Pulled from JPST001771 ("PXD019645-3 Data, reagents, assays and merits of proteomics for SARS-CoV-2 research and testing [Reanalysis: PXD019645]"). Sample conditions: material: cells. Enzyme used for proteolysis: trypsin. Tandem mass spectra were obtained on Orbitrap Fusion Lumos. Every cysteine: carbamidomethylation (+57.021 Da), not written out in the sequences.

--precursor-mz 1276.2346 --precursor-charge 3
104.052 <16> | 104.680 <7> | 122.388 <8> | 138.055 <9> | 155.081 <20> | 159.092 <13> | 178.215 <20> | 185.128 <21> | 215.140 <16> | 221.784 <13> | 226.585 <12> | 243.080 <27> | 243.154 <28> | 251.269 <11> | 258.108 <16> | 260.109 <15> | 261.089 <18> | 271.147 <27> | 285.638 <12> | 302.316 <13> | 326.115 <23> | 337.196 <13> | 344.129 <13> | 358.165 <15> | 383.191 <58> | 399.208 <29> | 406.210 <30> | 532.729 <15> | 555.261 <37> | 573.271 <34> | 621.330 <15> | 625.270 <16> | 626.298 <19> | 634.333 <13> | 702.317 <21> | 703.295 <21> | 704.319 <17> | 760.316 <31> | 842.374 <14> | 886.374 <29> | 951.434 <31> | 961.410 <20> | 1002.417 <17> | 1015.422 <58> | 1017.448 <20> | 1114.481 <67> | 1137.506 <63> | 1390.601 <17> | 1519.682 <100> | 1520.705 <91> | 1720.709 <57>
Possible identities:
1) LAMEQEQMGKDESNEIEMTIPGLDWGMEEVMQK (fairly high, 90%)
Molecular formula: C160H256N40O58S5; Monoisotopic mass: 3825.6916 Da; Precursor error: -2.5 ppm; Share of listed intensity explained: 41%; Cleavages seen: 11 of 32; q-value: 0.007
Ions assigned:
104.052 <16> imm. M | 104.680 <7> unassigned | 122.388 <8> unassigned | 138.055 <9> unassigned | 155.081 <20> unassigned | 159.092 <13> imm. W | 178.215 <20> unassigned | 185.128 <21> b2+ | 215.140 <16> unassigned | 221.784 <13> unassigned | 226.585 <12> unassigned | 243.080 <27> unassigned | 243.154 <28> unassigned | 251.269 <11> unassigned | 258.108 <16> unassigned | 260.109 <15> unassigned | 261.089 <18> unassigned | 271.147 <27> unassigned | 285.638 <12> unassigned | 302.316 <13> unassigned | 326.115 <23> unassigned | 337.196 <13> unassigned | 344.129 <13> unassigned | 358.165 <15> unassigned | 383.191 <58> int PGLD | 399.208 <29> unassigned | 406.210 <30> y3+ | 532.729 <15> unassigned | 555.261 <37> b5-H2O+ | 573.271 <34> b5+ | 621.330 <15> unassigned | 625.270 <16> unassigned | 626.298 <19> int PGLDWG | 634.333 <13> y5+ | 702.317 <21> b6+ | 703.295 <21> unassigned | 704.319 <17> unassigned | 760.316 <31> unassigned | 842.374 <14> unassigned | 886.374 <29> unassigned | 951.434 <31> y8+ | 961.410 <20> b8+ | 1002.417 <17> unassigned | 1015.422 <58> unassigned | 1017.448 <20> unassigned | 1114.481 <67> unassigned | 1137.506 <63> y9+ | 1390.601 <17> b12+ | 1519.682 <100> y13+ | 1520.705 <91> unassigned | 1720.709 <57> b15+